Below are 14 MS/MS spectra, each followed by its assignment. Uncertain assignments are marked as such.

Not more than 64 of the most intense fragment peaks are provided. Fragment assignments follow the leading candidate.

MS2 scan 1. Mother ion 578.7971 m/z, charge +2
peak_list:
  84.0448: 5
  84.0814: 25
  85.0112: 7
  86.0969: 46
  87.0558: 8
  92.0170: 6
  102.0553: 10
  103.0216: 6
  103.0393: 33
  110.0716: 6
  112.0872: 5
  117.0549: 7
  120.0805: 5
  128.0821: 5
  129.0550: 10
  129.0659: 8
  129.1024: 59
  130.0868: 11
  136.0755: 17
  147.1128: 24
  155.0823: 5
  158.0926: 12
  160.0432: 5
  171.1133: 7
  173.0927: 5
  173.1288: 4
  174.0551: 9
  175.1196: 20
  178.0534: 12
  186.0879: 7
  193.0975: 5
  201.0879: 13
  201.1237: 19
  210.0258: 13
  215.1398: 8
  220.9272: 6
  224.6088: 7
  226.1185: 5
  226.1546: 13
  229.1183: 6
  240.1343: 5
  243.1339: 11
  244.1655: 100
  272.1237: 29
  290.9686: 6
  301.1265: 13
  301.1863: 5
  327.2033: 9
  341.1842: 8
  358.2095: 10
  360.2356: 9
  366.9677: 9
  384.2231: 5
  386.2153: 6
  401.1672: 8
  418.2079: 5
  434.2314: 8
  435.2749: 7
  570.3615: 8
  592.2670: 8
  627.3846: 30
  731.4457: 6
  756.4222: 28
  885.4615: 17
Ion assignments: 84.04 -> imm E-H2O, 84.08 -> imm K-NH3, 86.10 -> imm L/I, 102.06 -> imm E, 129.10 -> y1-H2O, 130.09 -> y1-NH3, 147.11 -> y1, 226.15 -> y2-H2O, 244.17 -> y2, 272.12 -> b2, 327.20 -> int PTK, 384.22 -> int GPTK, 401.17 -> b3, 434.23 -> y8-H2O^2, 570.36 -> y5, 627.38 -> y6, 756.42 -> y7, 885.46 -> y8
ID: [Carbamyl]-DLEEGPTKPK, 80%

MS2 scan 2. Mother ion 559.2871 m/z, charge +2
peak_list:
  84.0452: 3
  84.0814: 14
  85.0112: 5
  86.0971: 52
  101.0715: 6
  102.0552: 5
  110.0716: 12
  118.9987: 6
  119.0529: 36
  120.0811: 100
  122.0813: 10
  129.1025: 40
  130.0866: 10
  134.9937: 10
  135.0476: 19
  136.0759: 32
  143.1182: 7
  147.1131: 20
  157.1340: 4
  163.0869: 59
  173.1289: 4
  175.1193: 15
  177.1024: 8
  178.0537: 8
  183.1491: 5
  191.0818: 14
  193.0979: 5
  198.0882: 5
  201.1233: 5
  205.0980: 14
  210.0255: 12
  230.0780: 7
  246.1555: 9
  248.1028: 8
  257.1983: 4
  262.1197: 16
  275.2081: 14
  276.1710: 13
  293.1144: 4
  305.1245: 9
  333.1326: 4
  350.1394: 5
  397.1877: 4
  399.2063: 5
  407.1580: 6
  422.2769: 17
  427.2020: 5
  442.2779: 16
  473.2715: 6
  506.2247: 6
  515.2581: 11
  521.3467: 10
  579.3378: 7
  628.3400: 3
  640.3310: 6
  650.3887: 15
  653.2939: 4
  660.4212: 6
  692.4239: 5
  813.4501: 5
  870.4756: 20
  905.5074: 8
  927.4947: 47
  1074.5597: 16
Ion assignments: 84.05 -> imm E-H2O, 84.08 -> imm K-NH3, 102.06 -> imm E, 120.08 -> imm F, 129.10 -> y1-H2O, 130.09 -> y1-NH3, 136.08 -> imm Y, 147.11 -> y1, 163.09 -> a1, 191.08 -> b1, 248.10 -> b2, 257.20 -> y2-H2O, 275.21 -> y2, 276.17 -> int FK, 293.11 -> int YE, 305.12 -> b3, 407.16 -> int GGYE, 422.28 -> y3, 521.35 -> y4, 650.39 -> y5, 813.45 -> y6, 870.48 -> y7, 927.49 -> y8
ID: [Carbamyl]-FGGYEVFKK, 85%
Modifications: carbamylation on the N-terminus
Elemental formula: C54H76N12O14
Protein's organism: Saccharomyces cerevisiae
Order taken from the database: none

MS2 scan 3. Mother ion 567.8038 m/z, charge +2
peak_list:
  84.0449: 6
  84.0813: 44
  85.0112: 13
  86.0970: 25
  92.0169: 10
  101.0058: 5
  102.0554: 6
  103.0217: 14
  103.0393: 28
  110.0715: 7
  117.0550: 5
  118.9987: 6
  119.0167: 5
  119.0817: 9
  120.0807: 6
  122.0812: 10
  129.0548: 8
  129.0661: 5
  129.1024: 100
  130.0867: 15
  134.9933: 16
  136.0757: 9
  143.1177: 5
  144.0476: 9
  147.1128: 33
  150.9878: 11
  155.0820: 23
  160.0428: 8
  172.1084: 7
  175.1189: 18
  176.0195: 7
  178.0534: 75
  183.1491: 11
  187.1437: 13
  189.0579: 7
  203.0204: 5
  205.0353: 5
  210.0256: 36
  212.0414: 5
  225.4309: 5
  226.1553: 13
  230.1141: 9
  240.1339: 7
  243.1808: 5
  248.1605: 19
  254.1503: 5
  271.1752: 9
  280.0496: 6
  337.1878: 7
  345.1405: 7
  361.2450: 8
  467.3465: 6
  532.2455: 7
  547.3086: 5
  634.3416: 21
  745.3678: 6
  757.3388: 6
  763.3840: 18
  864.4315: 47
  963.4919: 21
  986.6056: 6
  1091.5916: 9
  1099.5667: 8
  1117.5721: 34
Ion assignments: 84.04 -> imm E-H2O, 84.08 -> imm K-NH3, 86.10 -> imm L/I, 102.06 -> imm E, 129.10 -> y1-H2O, 130.09 -> y1-NH3, 147.11 -> y1, 172.11 -> b1, 243.18 -> a2, 248.16 -> y2, 254.15 -> b2-NH3, 271.18 -> b2, 361.25 -> y3, 547.31 -> y5, 634.34 -> y6, 745.37 -> y7-H2O, 757.34 -> b7-NH3, 763.38 -> y7, 864.43 -> y8, 963.49 -> y9
ID: [Carbamyl]-KVTESGEITK, 90%
Modifications: carbamylation on the N-terminus
Elemental formula: C47H83N13O19
Protein's organism: Saccharomyces cerevisiae
Order taken from the database: G6-E7

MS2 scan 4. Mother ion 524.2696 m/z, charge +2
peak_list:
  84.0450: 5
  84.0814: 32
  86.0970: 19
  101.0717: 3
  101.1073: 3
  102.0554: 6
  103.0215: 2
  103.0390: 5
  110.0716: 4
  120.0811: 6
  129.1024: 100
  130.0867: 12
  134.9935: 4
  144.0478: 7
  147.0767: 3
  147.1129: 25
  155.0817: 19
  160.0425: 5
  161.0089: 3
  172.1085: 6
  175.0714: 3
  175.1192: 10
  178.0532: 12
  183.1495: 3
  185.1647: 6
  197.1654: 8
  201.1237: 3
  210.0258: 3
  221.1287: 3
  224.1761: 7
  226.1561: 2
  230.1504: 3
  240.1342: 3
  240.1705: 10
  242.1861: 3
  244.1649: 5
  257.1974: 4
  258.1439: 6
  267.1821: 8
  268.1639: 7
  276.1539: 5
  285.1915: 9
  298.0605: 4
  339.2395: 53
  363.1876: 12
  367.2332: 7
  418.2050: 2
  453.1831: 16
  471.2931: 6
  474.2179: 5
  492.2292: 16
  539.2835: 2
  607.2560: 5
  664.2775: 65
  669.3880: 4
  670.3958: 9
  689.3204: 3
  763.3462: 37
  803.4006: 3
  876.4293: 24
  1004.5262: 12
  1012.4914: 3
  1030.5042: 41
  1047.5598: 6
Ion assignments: 84.05 -> imm E-H2O, 84.08 -> imm K-NH3, 86.10 -> imm L/I, 101.11 -> imm K, 102.06 -> imm E, 129.10 -> y1-H2O, 130.09 -> y1-NH3, 147.11 -> y1, 172.11 -> b1, 257.20 -> a2, 258.14 -> y2-H2O, 267.18 -> b2-H2O, 268.16 -> b2-NH3, 276.15 -> y2, 285.19 -> b2, 363.19 -> y3, 367.23 -> b3-NH3, 474.22 -> y4-H2O, 492.23 -> y4, 539.28 -> b5-NH3, 607.26 -> y5, 664.28 -> y6, 763.35 -> y7, 876.43 -> y8
ID: [Carbamyl]-KLVGDESEK, 90%
Modifications: carbamylation on the N-terminus
Elemental formula: C43H74N12O18
Order taken from the database: none

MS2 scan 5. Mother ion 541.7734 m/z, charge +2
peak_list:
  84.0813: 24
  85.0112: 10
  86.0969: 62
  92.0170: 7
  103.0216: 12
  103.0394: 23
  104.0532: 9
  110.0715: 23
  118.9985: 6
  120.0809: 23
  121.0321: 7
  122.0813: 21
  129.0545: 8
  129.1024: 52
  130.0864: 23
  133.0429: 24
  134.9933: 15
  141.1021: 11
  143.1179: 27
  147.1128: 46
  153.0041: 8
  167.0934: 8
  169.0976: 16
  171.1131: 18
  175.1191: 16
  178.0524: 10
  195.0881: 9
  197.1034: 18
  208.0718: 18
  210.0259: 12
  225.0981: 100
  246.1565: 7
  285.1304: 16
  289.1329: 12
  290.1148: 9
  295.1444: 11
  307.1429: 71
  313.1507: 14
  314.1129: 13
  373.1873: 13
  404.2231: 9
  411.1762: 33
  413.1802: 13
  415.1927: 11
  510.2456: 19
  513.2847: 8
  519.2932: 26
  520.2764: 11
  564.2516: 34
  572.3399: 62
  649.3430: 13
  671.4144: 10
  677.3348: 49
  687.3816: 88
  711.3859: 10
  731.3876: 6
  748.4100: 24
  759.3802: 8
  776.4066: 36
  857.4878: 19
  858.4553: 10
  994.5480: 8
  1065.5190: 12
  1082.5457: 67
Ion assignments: 84.08 -> imm K-NH3, 86.10 -> imm L/I, 129.10 -> y1-H2O, 130.09 -> y1-NH3, 133.04 -> imm C(cam), 147.11 -> y1, 289.13 -> y2-H2O, 290.11 -> y2-NH3, 307.14 -> y2, 373.19 -> int LVC[Carbamidomethyl], 519.29 -> y4, 564.25 -> b4, 649.34 -> a5, 677.33 -> b5, 748.41 -> a6, 759.38 -> b6-NH3, 776.41 -> b6, 1082.55 -> p
ID: [Carbamyl]-RYSNLVC[Carbamidomethyl]K, 85%
Modifications: carbamylation on the N-terminus and carbamidomethylation on C7
Elemental formula: C45H75N15O14S
Protein's organism: Saccharomyces cerevisiae
Order taken from the database: R1-N4

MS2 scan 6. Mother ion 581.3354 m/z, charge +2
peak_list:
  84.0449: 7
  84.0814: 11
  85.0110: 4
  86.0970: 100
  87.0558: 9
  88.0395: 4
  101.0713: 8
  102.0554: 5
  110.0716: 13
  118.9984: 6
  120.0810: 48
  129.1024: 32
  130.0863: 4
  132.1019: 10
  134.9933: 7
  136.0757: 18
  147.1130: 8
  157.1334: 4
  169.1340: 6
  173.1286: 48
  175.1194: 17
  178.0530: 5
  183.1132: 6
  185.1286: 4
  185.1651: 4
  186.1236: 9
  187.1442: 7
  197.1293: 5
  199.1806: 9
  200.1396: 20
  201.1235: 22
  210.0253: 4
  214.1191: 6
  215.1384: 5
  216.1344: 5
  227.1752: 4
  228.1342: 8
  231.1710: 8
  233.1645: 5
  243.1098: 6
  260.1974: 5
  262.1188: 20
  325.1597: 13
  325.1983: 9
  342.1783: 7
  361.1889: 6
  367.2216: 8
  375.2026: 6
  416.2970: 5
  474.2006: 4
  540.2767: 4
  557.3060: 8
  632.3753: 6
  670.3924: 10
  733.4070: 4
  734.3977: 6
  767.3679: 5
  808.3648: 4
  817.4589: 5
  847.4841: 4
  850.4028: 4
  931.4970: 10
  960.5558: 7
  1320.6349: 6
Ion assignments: 84.04 -> imm Q-NH3, 84.08 -> imm K-NH3, 86.10 -> imm L/I, 87.06 -> imm N, 101.07 -> imm Q, 120.08 -> imm F, 132.10 -> y1, 216.13 -> b2, 231.17 -> y2, 342.18 -> int NQV, 361.19 -> int FNV, 375.20 -> int IFN, 540.28 -> b5-NH3, 557.31 -> b5, 670.39 -> b6, 817.46 -> b7, 931.50 -> b8
ID: SKNQVIFNVL, 80%

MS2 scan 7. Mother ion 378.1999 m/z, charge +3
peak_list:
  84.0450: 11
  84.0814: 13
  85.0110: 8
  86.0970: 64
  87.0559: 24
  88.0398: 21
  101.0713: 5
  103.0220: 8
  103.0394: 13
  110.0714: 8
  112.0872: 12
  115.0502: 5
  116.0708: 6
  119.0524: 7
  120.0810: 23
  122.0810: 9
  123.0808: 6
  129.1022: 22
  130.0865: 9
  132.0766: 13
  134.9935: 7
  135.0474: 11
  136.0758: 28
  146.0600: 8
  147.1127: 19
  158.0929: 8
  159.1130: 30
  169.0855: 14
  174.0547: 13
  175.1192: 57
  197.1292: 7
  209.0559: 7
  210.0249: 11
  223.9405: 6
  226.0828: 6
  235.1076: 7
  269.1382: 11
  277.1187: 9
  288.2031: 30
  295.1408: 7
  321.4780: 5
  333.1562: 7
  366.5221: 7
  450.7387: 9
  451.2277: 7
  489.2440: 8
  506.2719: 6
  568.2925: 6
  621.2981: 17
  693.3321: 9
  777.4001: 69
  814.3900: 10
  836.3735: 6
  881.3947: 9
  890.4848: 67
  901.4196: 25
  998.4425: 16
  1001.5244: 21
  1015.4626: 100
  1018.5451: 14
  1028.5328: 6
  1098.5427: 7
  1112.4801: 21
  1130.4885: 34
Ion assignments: 84.05 -> imm Q-NH3, 86.10 -> imm L/I, 87.06 -> a1, 88.04 -> imm D, 101.07 -> imm Q, 112.09 -> imm R-NH3, 158.09 -> y1-NH3, 175.12 -> y1, 226.08 -> b2-NH3, 288.20 -> y2, 489.24 -> y3-NH3, 506.27 -> y3, 621.30 -> y4, 777.40 -> y5, 890.48 -> y6, 1001.52 -> y7-NH3, 1018.55 -> y7
ID: NQLRDW[Dioxidation]IR, 90%
Modifications: dioxidation on W6
Elemental formula: C48H77N17O15
Order taken from the database: none

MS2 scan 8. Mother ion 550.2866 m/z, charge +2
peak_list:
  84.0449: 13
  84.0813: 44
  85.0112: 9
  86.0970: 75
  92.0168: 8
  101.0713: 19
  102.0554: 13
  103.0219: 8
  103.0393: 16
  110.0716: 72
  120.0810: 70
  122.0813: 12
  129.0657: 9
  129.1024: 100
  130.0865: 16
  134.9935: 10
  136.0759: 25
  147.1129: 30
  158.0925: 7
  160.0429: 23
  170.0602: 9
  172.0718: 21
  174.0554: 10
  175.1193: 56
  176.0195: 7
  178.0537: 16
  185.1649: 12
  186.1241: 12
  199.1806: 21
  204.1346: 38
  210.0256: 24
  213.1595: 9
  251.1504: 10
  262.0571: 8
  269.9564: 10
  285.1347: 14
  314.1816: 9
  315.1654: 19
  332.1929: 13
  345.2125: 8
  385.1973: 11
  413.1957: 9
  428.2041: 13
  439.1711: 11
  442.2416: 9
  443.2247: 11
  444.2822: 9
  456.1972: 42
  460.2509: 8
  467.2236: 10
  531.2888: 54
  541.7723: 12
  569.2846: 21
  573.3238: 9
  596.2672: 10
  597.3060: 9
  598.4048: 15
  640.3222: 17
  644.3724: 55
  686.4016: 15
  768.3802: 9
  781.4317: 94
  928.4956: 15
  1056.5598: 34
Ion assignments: 84.04 -> imm Q-NH3, 84.08 -> imm K-NH3, 86.10 -> imm L/I, 101.07 -> imm Q, 110.07 -> imm H, 120.08 -> imm F, 129.10 -> y1-H2O, 130.09 -> y1-NH3, 147.11 -> y1, 172.07 -> b2, 186.12 -> y2-H2O, 204.13 -> y2, 251.15 -> int HL, 285.13 -> int FH, 314.18 -> y3-H2O, 315.17 -> y3-NH3, 332.19 -> y3, 428.20 -> a4, 442.24 -> y4-H2O, 443.22 -> y4-NH3, 456.20 -> b4, 460.25 -> y4, 531.29 -> y5, 541.77 -> p-NH3^2, 569.28 -> b5, 640.32 -> b6, 644.37 -> y6, 768.38 -> b7, 781.43 -> y7, 928.50 -> y8
ID: [Carbamyl]-GAFHLAQQGK, 85%
Modifications: carbamylation on the N-terminus
Elemental formula: C48H74N16O14
Protein's organism: Saccharomyces cerevisiae
Order taken from the database: G1-A2

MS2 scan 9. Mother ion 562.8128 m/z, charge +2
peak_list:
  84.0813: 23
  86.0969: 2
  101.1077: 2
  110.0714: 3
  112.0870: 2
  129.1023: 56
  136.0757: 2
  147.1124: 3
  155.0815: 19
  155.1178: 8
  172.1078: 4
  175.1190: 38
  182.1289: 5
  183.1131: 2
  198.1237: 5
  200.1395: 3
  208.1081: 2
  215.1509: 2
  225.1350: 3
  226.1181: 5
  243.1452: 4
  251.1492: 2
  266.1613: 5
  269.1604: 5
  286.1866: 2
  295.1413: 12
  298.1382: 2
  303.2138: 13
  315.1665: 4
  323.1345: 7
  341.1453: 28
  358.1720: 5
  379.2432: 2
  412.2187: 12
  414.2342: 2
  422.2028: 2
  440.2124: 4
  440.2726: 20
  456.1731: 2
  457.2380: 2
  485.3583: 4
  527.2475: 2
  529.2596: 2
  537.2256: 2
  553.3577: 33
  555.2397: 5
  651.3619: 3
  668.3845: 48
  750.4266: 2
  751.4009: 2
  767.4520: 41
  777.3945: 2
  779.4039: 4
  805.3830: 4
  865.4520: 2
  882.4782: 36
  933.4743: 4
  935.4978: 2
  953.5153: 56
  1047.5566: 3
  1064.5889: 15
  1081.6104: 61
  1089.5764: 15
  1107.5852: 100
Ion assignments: 84.08 -> imm K-NH3, 86.10 -> imm L/I, 101.11 -> imm K, 110.07 -> imm H, 112.09 -> imm R-NH3, 172.11 -> b1, 175.12 -> y1, 215.15 -> a2, 225.14 -> b2-H2O, 226.12 -> b2-NH3, 243.15 -> b2, 251.15 -> int LH, 266.16 -> int HK, 286.19 -> y2-NH3, 303.21 -> y2, 341.15 -> b3-NH3, 358.17 -> b3, 379.24 -> int LHK, 440.21 -> b4-NH3, 440.27 -> y3, 457.24 -> b4, 553.36 -> y4, 555.24 -> b5-NH3, 651.36 -> y5-NH3, 668.38 -> y5, 750.43 -> y6-NH3, 767.45 -> y6, 805.38 -> b7-NH3, 865.45 -> y7-NH3, 882.48 -> y7, 933.47 -> b8-NH3, 935.50 -> y8-H2O, 953.52 -> y8
ID: [Carbamyl]-KADVDLHKR, 90%
Modifications: carbamylation on the N-terminus
Elemental formula: C47H81N17O15
Protein's organism: Saccharomyces cerevisiae
Order taken from the database: none

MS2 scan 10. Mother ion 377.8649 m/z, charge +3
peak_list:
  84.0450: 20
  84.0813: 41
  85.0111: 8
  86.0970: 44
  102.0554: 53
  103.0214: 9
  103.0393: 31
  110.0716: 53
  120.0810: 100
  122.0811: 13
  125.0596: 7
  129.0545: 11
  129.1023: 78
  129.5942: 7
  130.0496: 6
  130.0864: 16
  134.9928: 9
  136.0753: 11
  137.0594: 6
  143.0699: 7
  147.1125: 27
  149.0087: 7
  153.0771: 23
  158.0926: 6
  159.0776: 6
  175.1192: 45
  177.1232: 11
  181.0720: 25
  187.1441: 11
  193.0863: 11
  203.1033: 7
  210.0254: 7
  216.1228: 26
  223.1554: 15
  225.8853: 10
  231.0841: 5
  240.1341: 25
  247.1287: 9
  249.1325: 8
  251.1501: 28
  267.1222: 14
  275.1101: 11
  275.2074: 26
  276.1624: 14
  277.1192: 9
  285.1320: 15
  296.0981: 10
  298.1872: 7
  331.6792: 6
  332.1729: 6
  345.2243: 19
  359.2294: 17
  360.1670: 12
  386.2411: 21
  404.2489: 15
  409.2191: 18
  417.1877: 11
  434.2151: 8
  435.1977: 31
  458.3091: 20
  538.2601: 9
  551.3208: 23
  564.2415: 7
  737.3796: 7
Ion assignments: 84.05 -> imm E-H2O, 84.08 -> imm K-NH3, 86.10 -> imm L/I, 102.06 -> imm E, 110.07 -> imm H, 120.08 -> imm F, 129.10 -> y1-H2O, 129.59 -> y2-NH3^2, 130.09 -> y1-NH3, 147.11 -> y1, 153.08 -> a1, 181.07 -> b1, 275.21 -> y2, 276.16 -> y4^2, 331.68 -> y5-H2O^2, 332.17 -> y5-NH3^2, 386.24 -> y3-H2O, 404.25 -> y3, 434.22 -> b4-H2O, 551.32 -> y4, 737.38 -> y6
ID: [Carbamyl]-HLTGEFEKK, 45% / [Carbamyl]-HITGEFEKK, 45%

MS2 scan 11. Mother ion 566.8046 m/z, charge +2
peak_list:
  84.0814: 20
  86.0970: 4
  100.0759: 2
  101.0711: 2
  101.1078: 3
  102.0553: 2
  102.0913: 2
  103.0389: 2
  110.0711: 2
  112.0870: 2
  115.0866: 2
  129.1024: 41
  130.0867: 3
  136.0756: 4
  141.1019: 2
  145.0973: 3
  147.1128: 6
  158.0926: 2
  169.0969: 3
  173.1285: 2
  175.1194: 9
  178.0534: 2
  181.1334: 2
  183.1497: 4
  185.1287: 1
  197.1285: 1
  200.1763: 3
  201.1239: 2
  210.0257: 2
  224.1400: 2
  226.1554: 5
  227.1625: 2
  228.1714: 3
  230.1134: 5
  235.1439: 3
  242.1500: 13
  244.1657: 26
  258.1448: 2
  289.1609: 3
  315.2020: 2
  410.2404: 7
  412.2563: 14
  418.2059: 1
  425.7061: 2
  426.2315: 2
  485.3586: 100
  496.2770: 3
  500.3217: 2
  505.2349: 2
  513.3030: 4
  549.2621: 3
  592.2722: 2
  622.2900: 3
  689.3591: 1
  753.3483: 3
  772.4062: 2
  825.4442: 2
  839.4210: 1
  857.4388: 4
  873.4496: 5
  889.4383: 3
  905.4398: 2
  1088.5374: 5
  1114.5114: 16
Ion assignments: 84.08 -> imm K-NH3, 101.07 -> imm Q, 101.11 -> a1, 129.10 -> y1-H2O, 130.09 -> y1-NH3, 147.11 -> y1, 200.18 -> a2, 226.16 -> y2-H2O, 228.17 -> b2, 244.17 -> y2, 315.20 -> y3, 412.26 -> y4, 496.28 -> y5-NH3, 513.30 -> y5, 889.44 -> b8, 905.44 -> y8
ID: KVTQM[Dioxidation]TPAPK, 80%

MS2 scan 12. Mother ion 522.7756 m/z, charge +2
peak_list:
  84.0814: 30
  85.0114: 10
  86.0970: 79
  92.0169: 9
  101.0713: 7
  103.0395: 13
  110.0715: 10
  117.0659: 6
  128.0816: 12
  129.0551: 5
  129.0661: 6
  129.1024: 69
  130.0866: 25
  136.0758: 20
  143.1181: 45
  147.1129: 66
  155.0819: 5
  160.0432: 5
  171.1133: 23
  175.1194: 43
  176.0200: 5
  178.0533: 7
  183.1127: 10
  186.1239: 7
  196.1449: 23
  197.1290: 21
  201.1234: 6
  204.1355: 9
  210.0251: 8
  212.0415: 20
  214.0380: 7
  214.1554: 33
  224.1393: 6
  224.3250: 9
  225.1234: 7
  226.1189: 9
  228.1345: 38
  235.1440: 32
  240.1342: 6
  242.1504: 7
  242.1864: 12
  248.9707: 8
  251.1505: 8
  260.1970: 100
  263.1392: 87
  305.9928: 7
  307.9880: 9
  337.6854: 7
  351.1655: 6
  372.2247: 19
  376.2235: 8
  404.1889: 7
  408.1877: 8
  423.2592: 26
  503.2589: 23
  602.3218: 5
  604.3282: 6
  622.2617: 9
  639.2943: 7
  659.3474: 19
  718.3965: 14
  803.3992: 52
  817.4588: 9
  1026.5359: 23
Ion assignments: 86.10 -> imm L/I, 101.07 -> a1, 175.12 -> y1, 214.16 -> a2, 224.14 -> b2-H2O, 225.12 -> b2-NH3, 242.15 -> b2, 404.19 -> y3, 503.26 -> y4, 602.32 -> y5, 659.35 -> y6, 803.40 -> y8
ID: QIGSGVVNDR, 99%
Modifications: none
Elemental formula: C42H73N15O16
Protein's organism: Saccharomyces cerevisiae
Order taken from the database: Q1-I2, G3-S4, N8-D9

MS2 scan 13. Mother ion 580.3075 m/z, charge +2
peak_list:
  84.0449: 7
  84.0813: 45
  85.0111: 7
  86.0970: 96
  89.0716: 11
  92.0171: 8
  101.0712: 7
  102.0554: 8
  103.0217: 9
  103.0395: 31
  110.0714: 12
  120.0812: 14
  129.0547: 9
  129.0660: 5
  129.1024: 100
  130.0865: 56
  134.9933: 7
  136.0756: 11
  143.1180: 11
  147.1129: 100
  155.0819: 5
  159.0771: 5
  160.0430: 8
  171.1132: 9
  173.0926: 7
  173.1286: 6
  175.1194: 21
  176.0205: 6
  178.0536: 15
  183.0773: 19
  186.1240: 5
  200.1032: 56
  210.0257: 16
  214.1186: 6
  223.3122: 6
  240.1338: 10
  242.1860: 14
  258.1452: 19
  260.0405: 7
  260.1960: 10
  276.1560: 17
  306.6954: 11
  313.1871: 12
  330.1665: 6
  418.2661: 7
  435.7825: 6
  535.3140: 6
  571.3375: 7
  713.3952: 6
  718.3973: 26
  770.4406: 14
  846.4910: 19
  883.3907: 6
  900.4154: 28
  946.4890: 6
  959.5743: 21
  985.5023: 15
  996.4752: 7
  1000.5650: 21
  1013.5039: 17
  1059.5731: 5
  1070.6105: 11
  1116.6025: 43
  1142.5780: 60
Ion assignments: 84.04 -> imm E-H2O, 84.08 -> imm K-NH3, 86.10 -> imm L/I, 102.06 -> imm E, 129.10 -> y1-H2O, 130.09 -> y1-NH3, 147.11 -> y1, 186.12 -> a2, 214.12 -> b2, 242.19 -> y2-H2O, 260.20 -> y2, 418.27 -> y4, 883.39 -> b8-NH3, 900.42 -> b8, 946.49 -> y8, 985.50 -> a9, 996.48 -> b9-NH3, 1013.50 -> b9, 1059.57 -> y9
ID: [Carbamyl]-GLNERETGIK, 85%
Modifications: carbamylation on the N-terminus
Elemental formula: C47H82N16O18
Protein's organism: Saccharomyces cerevisiae
Order taken from the database: N3-E6, T7-G8

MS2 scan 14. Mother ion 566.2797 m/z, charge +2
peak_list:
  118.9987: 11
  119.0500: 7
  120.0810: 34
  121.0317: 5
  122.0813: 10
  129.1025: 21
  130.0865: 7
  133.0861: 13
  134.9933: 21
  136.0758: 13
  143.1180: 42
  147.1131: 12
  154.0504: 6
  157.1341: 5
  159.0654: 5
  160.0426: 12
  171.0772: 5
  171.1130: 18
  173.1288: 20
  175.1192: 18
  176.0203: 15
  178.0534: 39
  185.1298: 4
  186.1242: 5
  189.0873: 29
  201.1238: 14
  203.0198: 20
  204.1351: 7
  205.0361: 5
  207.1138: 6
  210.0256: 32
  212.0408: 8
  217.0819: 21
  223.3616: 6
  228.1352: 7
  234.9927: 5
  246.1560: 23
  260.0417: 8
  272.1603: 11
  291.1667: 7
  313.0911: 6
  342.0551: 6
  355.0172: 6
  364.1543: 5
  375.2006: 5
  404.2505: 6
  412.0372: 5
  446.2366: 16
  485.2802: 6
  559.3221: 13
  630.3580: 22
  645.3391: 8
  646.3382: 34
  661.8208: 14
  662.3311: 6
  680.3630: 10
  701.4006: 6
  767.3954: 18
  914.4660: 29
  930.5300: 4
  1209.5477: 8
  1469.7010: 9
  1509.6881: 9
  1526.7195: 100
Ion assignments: 120.08 -> imm F, 129.10 -> y1-H2O, 130.09 -> y1-NH3, 147.11 -> y1, 186.12 -> y2-H2O, 189.09 -> a2, 204.14 -> y2, 217.08 -> b2, 291.17 -> y3, 364.15 -> b3, 375.20 -> y7-H2O^2, 404.25 -> y4, 680.36 -> y6, 767.40 -> y7, 914.47 -> y8
ID: SEFSFELSGK isolated at M+1, 90%
Modifications: none
Elemental formula: C51H75N11O18
Protein's organism: Saccharomyces cerevisiae
Order taken from the database: S1-E2, F5-E6

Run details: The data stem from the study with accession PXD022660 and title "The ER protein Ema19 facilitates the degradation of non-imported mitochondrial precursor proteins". Organisms in this study: Chlamydomonas reinhardtii and Saccharomyces cerevisiae. The peptides come from proteins digested with trypsin. Which instrument? Q Exactive HF. The software merged each recognised isotope cluster into one peak at charge 1.